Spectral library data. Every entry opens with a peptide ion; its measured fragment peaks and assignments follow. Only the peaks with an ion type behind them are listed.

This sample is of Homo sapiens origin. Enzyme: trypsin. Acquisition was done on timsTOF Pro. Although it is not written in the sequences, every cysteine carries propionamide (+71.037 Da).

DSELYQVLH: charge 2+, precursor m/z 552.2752
243.133 = 5 (int(EL))
269.163 = 24 (y2)
292.131 = 32 (int(YQ))
314.100 = 46 (b3-H2O)
332.111 = 48 (b3)
368.225 = 7 (y3)
391.199 = 56 (int(YQV))
405.215 = 40 (int(LYQ))
427.183 = 7 (b4-H2O)
445.197 = 10 (b4)
478.274 = 20 (y4-H2O)
479.262 = 33 (y4-NH3)
496.288 = 36 (y4)
504.283 = 18 (int(LYQV))
534.253 = 6 (int(ELYQ))
659.350 = 100 (y5)
772.437 = 66 (y6)
883.455 = 5 (y7-H2O)
901.474 = 22 (y7)
Probability: 0.99

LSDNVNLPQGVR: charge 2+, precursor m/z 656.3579
316.153 = 4 (b3)
317.109 = 5 (int(SDN))
331.209 = 7 (y3)
402.201 = 4 (a4)
412.186 = 2 (b4-H2O)
413.169 = 4 (b4-NH3)
416.179 = 7 (int(SDNV))
430.198 = 12 (b4)
442.240 = 3 (y4-NH3)
459.271 = 5 (y4)
501.270 = 10 (a5)
511.248 = 2 (b5-H2O)
512.236 = 9 (b5-NH3)
529.264 = 16 (b5)
539.297 = 8 (y5-NH3)
556.320 = 100 (y5)
626.280 = 10 (b6-NH3)
643.304 = 12 (b6)
647.841 = 5 (parent-NH3(2+))
669.404 = 33 (y6)
728.390 = 2 (a7)
738.376 = 3 (b7-H2O)
739.364 = 10 (b7-NH3)
756.392 = 7 (b7)
766.421 = 4 (y7-NH3)
783.449 = 84 (y7)
882.515 = 18 (y8)
996.562 = 12 (y9)
1094.563 = 4 (y10-NH3)
1111.586 = 14 (y10)
1198.616 = 8 (y11)
Probability: 0.99

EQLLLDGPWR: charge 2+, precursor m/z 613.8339
240.095 = 4 (b2-H2O)
258.109 = 17 (b2)
353.181 = 40 (b3-H2O)
371.193 = 18 (b3)
458.254 = 4 (y3)
466.271 = 11 (b4-H2O)
484.279 = 7 (b4)
498.248 = 3 (y4-NH3)
515.272 = 93 (y4)
540.305 = 3 (y9-H2O(2+))
630.300 = 88 (y5)
725.370 = 6 (y6-H2O)
743.382 = 100 (y6)
856.466 = 68 (y7)
969.547 = 63 (y8)
Probability: 0.99

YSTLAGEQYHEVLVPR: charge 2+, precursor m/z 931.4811
255.142 = 10 (y2-NH3)
272.172 = 77 (y2)
286.178 = 16 (int(TLA))
334.138 = 40 (b3-H2O)
352.150 = 31 (b3)
371.239 = 71 (y3)
373.206 = 30 (int(STLA))
437.240 = 36 (a4)
447.223 = 23 (b4-H2O)
465.234 = 19 (b4)
484.327 = 62 (y4)
508.278 = 27 (a5)
536.274 = 37 (b5)
583.395 = 72 (y5)
593.292 = 15 (b6)
654.841 = 10 (y11-H2O(2+))
663.844 = 58 (y11(2+))
699.364 = 75 (y12(2+))
704.331 = 20 (b7-H2O)
712.436 = 68 (y6)
722.333 = 19 (b7)
755.910 = 49 (y13(2+))
806.428 = 48 (y14(2+))
832.386 = 7 (b8-H2O)
849.493 = 100 (y7)
849.941 = 18 (y15(2+))
850.406 = 25 (b8)
922.465 = 13 (parent-H2O(2+))
922.972 = 84 (parent-NH3(2+))
1012.555 = 57 (y8)
1013.470 = 8 (b9)
1140.618 = 36 (y9)
1141.616 = 39 (y9 isotope)
1150.513 = 15 (b10)
1151.522 = 19 (b10 isotope)
1269.651 = 12 (y10)
1279.560 = 20 (b11)
1326.674 = 91 (y11)
1378.626 = 7 (b12)
1397.719 = 50 (y12)
1590.761 = 11 (b14)
Probability: 0.99